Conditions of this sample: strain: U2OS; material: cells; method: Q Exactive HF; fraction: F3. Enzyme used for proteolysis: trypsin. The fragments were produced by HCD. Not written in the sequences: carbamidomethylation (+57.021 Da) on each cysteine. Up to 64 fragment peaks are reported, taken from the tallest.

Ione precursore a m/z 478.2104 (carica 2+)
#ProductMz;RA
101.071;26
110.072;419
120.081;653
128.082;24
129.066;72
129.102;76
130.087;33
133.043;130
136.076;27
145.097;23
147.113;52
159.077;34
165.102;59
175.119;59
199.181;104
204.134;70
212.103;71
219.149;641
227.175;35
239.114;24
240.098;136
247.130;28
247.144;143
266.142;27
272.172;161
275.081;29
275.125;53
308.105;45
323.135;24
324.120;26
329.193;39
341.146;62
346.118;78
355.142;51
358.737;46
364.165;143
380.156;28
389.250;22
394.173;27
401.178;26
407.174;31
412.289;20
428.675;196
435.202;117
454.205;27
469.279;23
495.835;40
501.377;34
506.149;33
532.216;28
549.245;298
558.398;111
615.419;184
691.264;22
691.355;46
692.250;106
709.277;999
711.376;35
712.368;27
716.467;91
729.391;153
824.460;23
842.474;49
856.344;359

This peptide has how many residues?
8 amino acid residues.

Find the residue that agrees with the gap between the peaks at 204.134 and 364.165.
Observed difference: 160.031. Matching residue: cysteine (C) with carbamidomethylation. Residue mass: 160.031.

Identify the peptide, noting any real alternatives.
VFCNACGK
P(correct): 0.99

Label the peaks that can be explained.
y1	147.113
y2	204.134
y3	364.165
y4	435.202
y5	549.245
y5²⁺	275.125
y6	709.277
y6²⁺	355.142
y7	856.344
y7²⁺	428.675
b2	247.144
b3	407.174
y1-H2O	129.102
y1-NH3	130.087
y5-NH3	532.216
y6-NH3	692.250
a2	219.149
int(CN)	275.081
int(FC)	308.105
int(CNA)	346.118
int(CNAC)	506.149
Imm-F	120.081
Imm-C(cam)	133.043

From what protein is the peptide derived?
Zinc finger protein basonuclin-2 (BNC2, Q6ZN30), residues 441 to 448.